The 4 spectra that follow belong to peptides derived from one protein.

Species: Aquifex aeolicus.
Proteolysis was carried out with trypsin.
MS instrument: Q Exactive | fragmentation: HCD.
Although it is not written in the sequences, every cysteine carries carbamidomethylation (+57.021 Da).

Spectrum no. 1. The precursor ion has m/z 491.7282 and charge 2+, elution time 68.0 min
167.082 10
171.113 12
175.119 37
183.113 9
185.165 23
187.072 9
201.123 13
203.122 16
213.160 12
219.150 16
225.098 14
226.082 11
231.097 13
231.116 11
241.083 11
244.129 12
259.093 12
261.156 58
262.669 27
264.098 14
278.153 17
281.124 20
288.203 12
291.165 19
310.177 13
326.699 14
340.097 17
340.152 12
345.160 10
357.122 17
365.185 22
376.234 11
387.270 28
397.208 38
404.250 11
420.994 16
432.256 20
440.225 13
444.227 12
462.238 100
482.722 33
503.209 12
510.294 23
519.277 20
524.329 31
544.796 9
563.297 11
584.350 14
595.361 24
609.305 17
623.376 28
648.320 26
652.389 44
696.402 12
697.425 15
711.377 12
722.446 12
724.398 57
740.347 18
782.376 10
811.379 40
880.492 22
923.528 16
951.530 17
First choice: QNMFPSMK, probability 99%
Fragment assignments: 225.10 b2-H2O, 226.08 b2-NH3, 278.15 y2, 357.12 b3-NH3, 365.19 y3, 444.23 y4-H2O, 462.24 y4, 482.72 precursor-H2O++, 503.21 b4-H2O, 609.31 y5, 740.35 y6
Apparently also in the isolation window: GIYEDISGK (2+), giving 171.11 b2, 291.17 y3, 404.25 y4, 519.28 y5, 648.32 y6, 811.38 y7

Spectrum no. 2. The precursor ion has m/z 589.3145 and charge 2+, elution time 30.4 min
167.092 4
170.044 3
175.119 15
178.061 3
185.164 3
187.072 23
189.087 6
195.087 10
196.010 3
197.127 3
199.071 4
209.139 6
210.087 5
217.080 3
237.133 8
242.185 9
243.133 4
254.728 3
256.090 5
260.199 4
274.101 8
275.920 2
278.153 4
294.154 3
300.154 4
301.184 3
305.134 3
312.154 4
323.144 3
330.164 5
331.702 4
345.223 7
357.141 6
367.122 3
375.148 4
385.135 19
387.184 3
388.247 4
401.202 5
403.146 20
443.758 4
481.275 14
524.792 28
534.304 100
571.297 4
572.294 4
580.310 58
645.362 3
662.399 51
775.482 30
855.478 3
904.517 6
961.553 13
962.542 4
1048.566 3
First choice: ESGEIKPVYR, probability 99%
Fragment assignments: 175.12 y1, 187.07 int(GE), 189.09 a2, 197.13 int(PV), 199.07 b2-H2O, 217.08 b2, 242.19 int(IK), 243.13 int(EI), 256.09 b3-H2O, 274.10 b3, 300.15 int(GEI), 331.70 y5++, 375.15 a4, 385.14 b4-H2O, 387.18 int(SGEI), 388.25 y6++, 403.15 b4, 443.76 y7-H2O++, 481.28 y8++, 524.79 y9++, 534.30 y4, 580.31 precursor-H2O++, 645.36 y5-NH3, 662.40 y5, 775.48 y6, 904.52 y7, 961.55 y8, 1048.57 y9

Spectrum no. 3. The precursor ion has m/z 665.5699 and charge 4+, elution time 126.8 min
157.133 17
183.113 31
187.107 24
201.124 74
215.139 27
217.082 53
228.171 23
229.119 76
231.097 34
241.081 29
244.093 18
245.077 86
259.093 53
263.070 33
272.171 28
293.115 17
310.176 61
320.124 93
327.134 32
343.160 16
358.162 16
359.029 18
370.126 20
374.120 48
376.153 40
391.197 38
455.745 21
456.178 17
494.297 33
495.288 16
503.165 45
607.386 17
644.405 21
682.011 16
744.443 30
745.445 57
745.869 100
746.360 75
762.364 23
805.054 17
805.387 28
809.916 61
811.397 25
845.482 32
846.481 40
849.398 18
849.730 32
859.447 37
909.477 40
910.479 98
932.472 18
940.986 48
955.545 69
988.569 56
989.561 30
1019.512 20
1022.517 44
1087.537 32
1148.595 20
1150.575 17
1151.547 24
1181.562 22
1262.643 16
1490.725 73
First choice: IDEEEYYVKPMNCPFHIAIYK, probability 99%
Fragment assignments: 201.12 a2, 229.12 b2, 310.18 y2, 358.16 b3, 374.12 int(DEE), 456.18 int(EYY), 494.30 y4, 503.17 int(DEEE), 607.39 y5, 682.01 y16+++, 744.44 y6, 745.87 y12++, 809.92 y13++, 849.40 y20+++, 849.73 y20+++ isotope, 859.45 y14++, 932.47 y15-NH3++, 940.99 y15++, 988.57 y8, 1022.52 y16++, 1148.60 y9, 1151.55 y18++, 1262.64 y10, 1490.73 y12

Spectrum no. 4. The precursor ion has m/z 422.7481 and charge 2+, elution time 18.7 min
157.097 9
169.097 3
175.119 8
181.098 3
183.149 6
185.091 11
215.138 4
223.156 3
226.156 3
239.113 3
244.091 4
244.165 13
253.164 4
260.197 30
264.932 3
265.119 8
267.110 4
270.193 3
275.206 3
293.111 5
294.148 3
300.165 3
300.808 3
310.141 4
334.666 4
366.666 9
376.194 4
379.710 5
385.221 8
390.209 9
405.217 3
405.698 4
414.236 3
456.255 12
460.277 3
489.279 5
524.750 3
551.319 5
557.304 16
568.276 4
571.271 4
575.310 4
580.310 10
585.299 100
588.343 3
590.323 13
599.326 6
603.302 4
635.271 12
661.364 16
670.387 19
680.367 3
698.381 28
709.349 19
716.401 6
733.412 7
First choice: IRDAELK, probability 95%
Fragment assignments: 253.16 b2-NH3, 260.20 y2, 270.19 b2, 385.22 b3, 414.24 precursor-NH3++, 456.26 b4, 460.28 y4, 557.30 a5, 568.28 b5-NH3, 575.31 y5, 585.30 b5, 670.39 a6, 680.37 b6-H2O, 698.38 b6

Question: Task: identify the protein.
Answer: Threonine--tRNA ligase (thrS, O67583).

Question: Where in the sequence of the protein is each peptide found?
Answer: ESGEIKPVYR (51-60), QNMFPSMK (316-323), IDEEEYYVKPMNCPFHIAIYK (324-344), IRDAELK (584-590).

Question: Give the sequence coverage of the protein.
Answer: 46 of 638 residues; coverage 7%.